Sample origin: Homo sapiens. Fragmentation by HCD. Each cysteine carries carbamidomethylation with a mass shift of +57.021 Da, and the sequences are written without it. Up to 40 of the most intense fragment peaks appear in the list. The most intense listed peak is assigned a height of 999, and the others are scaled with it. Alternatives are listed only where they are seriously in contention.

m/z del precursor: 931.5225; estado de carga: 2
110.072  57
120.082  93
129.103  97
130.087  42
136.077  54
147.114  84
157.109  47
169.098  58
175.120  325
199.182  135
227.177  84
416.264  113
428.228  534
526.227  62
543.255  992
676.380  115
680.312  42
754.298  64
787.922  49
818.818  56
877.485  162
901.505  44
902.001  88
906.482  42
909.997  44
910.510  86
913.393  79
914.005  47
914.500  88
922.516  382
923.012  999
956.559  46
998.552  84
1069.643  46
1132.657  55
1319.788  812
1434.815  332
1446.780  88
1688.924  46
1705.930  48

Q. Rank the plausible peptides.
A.
  RVGDDHLLLLQGEQLR (prob. 0.99)

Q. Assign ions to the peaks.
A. H immonium (110.07), y1-H2O (157.11), y1 (175.12), internal-LL-CO (199.18), internal-LL (227.18), y3 (416.26), b4 (428.23), b5-NH3 (526.23), b5 (543.26), b6 (680.31), b14^2 (787.92), b8 (906.48), precursor-H2O^2 (922.52), precursor-NH3^2 (923.01), y8 (956.56), y9 (1069.64), b10 (1132.66), y11 (1319.79), y12 (1434.82), b13 (1446.78), y15 (1705.93)

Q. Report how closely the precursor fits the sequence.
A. The deviation from the calculated m/z of 931.5158 is +7.2 ppm.

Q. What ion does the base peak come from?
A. The m/z 923.012 peak is precursor-NH3^2, meaning the whole peptide after loss of ammonia.

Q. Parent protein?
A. Kallikrein-10 (KLK10, O43240), residues 95 to 110.

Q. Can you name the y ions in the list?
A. y1, y3, y8, y9, y11, y12 and y15.